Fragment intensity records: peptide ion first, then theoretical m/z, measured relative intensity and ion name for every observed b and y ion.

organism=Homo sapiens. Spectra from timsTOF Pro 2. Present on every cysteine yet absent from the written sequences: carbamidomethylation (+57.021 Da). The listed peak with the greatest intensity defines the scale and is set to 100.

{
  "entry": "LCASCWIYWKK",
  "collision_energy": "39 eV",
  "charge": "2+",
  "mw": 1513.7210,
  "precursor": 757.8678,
  "m_z": [275.208, 345.159, 461.287, 624.350, 737.434, 778.301, 891.385, 923.514, 1054.448, 1083.544, 1170.576, 1241.614],
  "height": [87, 75, 100, 52, 85, 51, 47, 91, 52, 90, 30, 71],
  "annotation": ["y(2)", "b(3)", "y(3)", "y(4)", "y(5)", "b(6)", "b(7)", "y(6)", "b(8)", "y(7)", "y(8)", "y(9)"]
}

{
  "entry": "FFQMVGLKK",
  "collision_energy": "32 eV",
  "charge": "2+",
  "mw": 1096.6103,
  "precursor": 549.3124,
  "m_z": [295.144, 388.292, 423.203, 445.313, 544.382, 554.243, 675.422, 803.481, 950.549],
  "height": [60, 39, 31, 82, 68, 25, 39, 100, 16],
  "annotation": ["b(2)", "y(3)", "b(3)", "y(4)", "y(5)", "b(4)", "y(6)", "y(7)", "y(8)"]
}

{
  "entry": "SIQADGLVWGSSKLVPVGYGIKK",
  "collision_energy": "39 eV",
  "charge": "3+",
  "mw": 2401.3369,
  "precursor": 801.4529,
  "m_z": [329.182, 400.219, 515.246, 572.267, 685.352, 716.930, 809.969, 859.504, 916.046, 944.556, 970.499, 1002.070, 1037.588, 1101.618, 1114.553, 1201.767],
  "height": [100, 51, 60, 40, 48, 38, 75, 38, 51, 50, 31, 64, 68, 81, 50, 43],
  "annotation": ["b(3)", "b(4)", "b(5)", "b(6)", "b(7)", "y(14)^2", "y(15)^2", "y(16)^2", "y(17)^2", "y(18)^2", "b(9)", "y(19)^2", "y(20)^2", "y(21)^2", "b(11)", "y(11)"]
}

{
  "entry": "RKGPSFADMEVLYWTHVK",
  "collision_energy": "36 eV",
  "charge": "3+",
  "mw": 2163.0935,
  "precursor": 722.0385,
  "m_z": [495.745, 560.266, 609.800, 666.342, 746.369, 747.874, 833.430, 859.442, 946.515, 990.483],
  "height": [62, 67, 54, 64, 56, 81, 35, 43, 55, 100],
  "annotation": ["b(9)^2", "b(10)^2", "b(11)^2", "b(12)^2", "y(12)^2", "b(13)^2", "y(6)", "b(8)", "y(7)", "b(9)"]
}

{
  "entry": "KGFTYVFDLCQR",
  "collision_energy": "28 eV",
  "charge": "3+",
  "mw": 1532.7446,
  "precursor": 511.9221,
  "m_z": [303.178, 333.192, 434.240, 463.208, 576.292, 597.303, 691.319, 696.372, 838.388, 843.440, 937.456, 958.467, 1071.551],
  "height": [27, 42, 50, 50, 36, 42, 100, 80, 49, 10, 23, 29, 19],
  "annotation": ["y(2)", "b(3)", "b(4)", "y(3)", "y(4)", "b(5)", "y(5)", "b(6)", "y(6)", "b(7)", "y(7)", "b(8)", "b(9)"]
}

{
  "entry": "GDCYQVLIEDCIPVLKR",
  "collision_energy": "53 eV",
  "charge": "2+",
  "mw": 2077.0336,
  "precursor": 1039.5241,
  "m_z": [333.086, 416.298, 612.419, 624.208, 723.277, 836.361, 885.534, 949.445, 1000.561, 1129.603, 1242.688, 1355.771, 1454.840],
  "height": [44, 30, 100, 3, 42, 32, 34, 3, 27, 37, 17, 27, 3],
  "annotation": ["b(3)", "y(3)", "y(5)", "b(5)", "b(6)", "b(7)", "y(7)", "b(8)", "y(8)", "y(9)", "y(10)", "y(11)", "y(12)"]
}

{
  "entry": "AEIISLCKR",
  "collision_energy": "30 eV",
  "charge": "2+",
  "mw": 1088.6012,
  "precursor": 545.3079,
  "m_z": [303.214, 314.171, 427.255, 463.245, 514.287, 576.329, 663.361, 776.445, 889.529],
  "height": [24, 37, 27, 42, 21, 35, 100, 27, 51],
  "annotation": ["y(2)", "b(3)", "b(4)", "y(3)", "b(5)", "y(4)", "y(5)", "y(6)", "y(7)"]
}

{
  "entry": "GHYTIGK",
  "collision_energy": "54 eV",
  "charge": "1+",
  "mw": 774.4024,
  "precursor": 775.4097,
  "m_z": [317.218, 358.151, 418.266, 459.199, 572.283, 581.329, 718.388],
  "height": [55, 82, 64, 100, 33, 52, 57],
  "annotation": ["y(3)", "b(3)", "y(4)", "b(4)", "b(5)", "y(5)", "y(6)"]
}

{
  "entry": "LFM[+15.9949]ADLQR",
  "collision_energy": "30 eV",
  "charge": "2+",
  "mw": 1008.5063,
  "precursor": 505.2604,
  "m_z": [303.178, 416.262, 531.289, 602.326, 749.361, 896.429],
  "height": [69, 71, 50, 100, 87, 50],
  "annotation": ["y(2)", "y(3)", "y(4)", "y(5)", "y(6)", "y(7)"]
}

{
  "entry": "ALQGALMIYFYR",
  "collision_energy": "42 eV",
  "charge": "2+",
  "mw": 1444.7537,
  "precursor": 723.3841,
  "m_z": [313.187, 370.208, 485.251, 554.330, 648.314, 685.370, 761.398, 892.439, 1005.523, 1076.560, 1133.581, 1261.640],
  "height": [36, 36, 82, 26, 100, 34, 42, 29, 76, 78, 35, 30],
  "annotation": ["b(3)", "b(4)", "y(3)", "b(6)", "y(4)", "b(7)", "y(5)", "y(6)", "y(7)", "y(8)", "y(9)", "y(10)"]
}

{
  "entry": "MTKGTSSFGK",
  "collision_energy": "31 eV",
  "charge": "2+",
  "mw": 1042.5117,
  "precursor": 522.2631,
  "m_z": [351.203, 361.190, 418.212, 525.267, 626.314, 683.336, 693.324, 811.431, 840.392, 897.413, 912.479],
  "height": [18, 35, 22, 26, 27, 100, 34, 23, 21, 13, 52],
  "annotation": ["y(3)", "b(3)", "b(4)", "y(5)", "y(6)", "y(7)", "b(7)", "y(8)", "b(8)", "b(9)", "y(9)"]
}